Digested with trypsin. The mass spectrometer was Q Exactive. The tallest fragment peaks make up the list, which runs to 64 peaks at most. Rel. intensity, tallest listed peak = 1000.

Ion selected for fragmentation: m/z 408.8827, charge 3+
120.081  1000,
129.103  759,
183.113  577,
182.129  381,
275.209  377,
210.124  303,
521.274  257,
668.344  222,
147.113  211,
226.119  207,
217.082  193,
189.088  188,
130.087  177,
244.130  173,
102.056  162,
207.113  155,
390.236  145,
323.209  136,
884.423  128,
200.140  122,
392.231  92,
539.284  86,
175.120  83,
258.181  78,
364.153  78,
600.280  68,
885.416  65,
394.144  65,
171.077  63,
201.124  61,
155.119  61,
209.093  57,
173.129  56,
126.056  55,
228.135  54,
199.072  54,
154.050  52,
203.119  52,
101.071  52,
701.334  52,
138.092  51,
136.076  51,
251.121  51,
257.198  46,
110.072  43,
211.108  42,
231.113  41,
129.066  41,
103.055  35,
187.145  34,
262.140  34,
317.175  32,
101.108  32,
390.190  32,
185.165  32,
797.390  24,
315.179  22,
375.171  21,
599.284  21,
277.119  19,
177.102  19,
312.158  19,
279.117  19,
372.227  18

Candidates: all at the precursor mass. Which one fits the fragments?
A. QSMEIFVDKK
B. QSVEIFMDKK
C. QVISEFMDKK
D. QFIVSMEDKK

Answer: C, QVISEFMDKK. Matching b and y ions: 3 for A, 5 for B, 8 for C and 3 for D.

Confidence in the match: confident, 99%
Identified fragments: 101.071 = a1; 101.108 = imm K; 102.056 = imm E; 120.081 = imm F; 129.103 = y1-H2O; 130.087 = y1-NH3; 147.113 = y1; 173.129 = internal IS-CO; 183.113 = internal IS-H2O; 189.088 = internal SE-CO; 199.072 = internal SE-H2O; 200.140 = a2; 201.124 = internal IS; 210.124 = b2-H2O; 211.108 = b2-NH3; 217.082 = internal SE; 228.135 = b2; 244.130 = internal DK; 251.121 = internal FM-CO; 257.198 = y2-H2O; 258.181 = y2-NH3; 275.209 = y2; 277.119 = internal EF; 279.117 = internal FM; 323.209 = b3-H2O; 364.153 = internal SEF; 372.227 = y3-H2O; 375.171 = internal MDK; 390.190 = y6-H2O++; 390.236 = y3; 394.144 = internal FMD; 521.274 = y4; 539.284 = b5-H2O; 668.344 = y5; 797.390 = y6; 884.423 = y7